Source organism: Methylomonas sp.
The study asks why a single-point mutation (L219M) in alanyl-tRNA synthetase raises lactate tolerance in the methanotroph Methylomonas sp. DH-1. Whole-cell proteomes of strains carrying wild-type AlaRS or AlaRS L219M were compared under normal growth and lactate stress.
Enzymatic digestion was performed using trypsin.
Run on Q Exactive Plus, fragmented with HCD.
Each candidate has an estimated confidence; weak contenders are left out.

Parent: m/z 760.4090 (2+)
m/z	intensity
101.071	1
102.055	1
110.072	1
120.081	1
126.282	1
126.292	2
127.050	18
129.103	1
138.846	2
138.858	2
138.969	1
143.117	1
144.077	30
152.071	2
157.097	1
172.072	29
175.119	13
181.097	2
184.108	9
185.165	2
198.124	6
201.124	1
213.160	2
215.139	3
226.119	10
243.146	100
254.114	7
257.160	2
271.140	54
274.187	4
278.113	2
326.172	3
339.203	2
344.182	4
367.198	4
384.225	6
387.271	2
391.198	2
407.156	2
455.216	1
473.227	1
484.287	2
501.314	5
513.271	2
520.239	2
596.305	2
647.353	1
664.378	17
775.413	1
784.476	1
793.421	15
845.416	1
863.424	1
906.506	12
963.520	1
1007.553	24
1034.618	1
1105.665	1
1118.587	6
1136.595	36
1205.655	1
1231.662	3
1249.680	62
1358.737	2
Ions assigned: immonium E = 102.055; a1 = 144.077; b1 = 172.072; y1 = 175.119; internal VI-CO = 185.165; internal VI = 213.160; internal TL = 215.139; a2 = 243.146; b2-NH3 = 254.114; y2-NH3 = 257.160; b2 = 271.140; y2 = 274.187; internal YN = 278.113; internal IET-H2O = 326.172; internal IET = 344.182; b3-NH3 = 367.198; b3 = 384.225; y3 = 387.271; internal YNI = 391.198; internal EYN = 407.156; internal ETLE = 473.227; y4-NH3 = 484.287; y4 = 501.314; b4 = 513.271; internal LEYN = 520.239; b5-H2O = 596.305; y5-NH3 = 647.353; y5 = 664.378; y6-H2O = 775.413; y6 = 793.421; y7 = 906.506; y8 = 1007.553; y9-H2O = 1118.587; y9 = 1136.595; y10-H2O = 1231.662; y10 = 1249.680
First choice: (cam)-NVIETLEYNIVR - 0.85
Modifications: carbamidomethylation on the N-terminus
Theoretical neutral mass: 1518.8042 Da
Cleavages seen: 11 of 11
Source protein: Polyribonucleotide nucleotidyltransferase (pnp, A0A291IL37)
Residues the ladder does not order: none